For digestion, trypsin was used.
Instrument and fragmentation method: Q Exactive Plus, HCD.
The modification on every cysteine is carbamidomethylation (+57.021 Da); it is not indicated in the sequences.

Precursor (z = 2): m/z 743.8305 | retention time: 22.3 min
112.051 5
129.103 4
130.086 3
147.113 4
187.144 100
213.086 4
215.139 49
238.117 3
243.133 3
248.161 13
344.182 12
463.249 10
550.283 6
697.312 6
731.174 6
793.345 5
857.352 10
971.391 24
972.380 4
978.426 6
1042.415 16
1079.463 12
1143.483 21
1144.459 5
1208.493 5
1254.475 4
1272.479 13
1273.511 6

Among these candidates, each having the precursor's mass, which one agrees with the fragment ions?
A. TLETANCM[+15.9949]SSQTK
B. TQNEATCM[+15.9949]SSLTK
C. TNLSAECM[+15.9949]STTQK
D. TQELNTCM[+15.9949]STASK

Option: A; peptide: TLETANCM[+15.9949]SSQTK.

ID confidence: 99%
Assignments: 187.14 [a2], 215.14 [b2], 971.39 [y8], 1143.48 [y10], 248.16 [y2], 344.18 [b3], 463.25 [y4], 857.35 [y7], 697.31 [y6], 550.28 [y5], 978.43 [y9-CH4SO], 129.10 [y1-H2O], 147.11 [y1], 130.09 [y1-NH3], 243.13 [internal-LE]